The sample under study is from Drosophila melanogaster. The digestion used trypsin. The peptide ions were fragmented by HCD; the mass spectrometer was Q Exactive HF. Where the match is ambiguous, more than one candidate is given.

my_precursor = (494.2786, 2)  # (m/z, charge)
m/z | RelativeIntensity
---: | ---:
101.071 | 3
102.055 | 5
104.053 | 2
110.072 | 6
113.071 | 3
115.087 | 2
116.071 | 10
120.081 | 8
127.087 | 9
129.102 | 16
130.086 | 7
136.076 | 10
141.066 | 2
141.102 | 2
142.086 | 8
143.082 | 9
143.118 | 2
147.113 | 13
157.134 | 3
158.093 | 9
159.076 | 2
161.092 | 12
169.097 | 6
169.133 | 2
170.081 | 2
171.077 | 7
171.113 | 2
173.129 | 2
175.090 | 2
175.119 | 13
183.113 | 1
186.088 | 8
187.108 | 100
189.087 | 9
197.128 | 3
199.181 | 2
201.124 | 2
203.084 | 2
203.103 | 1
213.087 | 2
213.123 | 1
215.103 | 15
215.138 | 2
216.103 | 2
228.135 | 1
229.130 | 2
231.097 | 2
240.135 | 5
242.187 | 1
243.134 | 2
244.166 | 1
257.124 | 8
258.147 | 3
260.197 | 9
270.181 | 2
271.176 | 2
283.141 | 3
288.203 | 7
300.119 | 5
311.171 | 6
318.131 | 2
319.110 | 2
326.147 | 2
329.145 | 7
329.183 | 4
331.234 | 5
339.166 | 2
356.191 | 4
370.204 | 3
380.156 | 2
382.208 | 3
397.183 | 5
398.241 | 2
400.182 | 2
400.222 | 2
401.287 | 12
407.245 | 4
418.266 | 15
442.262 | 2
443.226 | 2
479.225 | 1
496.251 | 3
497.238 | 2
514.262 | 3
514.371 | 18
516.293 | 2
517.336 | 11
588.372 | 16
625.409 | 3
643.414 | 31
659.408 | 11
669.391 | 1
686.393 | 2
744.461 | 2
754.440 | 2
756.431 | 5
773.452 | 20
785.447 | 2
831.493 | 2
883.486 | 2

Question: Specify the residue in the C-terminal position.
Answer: Lysine, symbol K.

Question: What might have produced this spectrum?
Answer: DVNAAVSAIK (confidence 99%)

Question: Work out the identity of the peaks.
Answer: y1-H2O 129.102; y1-NH3 130.086; y1 147.113; a2 187.108; b2 215.103; internal AVS-H2O 240.135; y2-H2O 242.187; internal NAA 257.124; internal AVS 258.147; y2 260.197; b3 329.145; internal AAVS 329.183; y3 331.234; internal VNAA 356.191; b4 400.182; y4 418.266; y5 517.336; y6 588.372; y7 659.408; y8-NH3 756.431; y8 773.452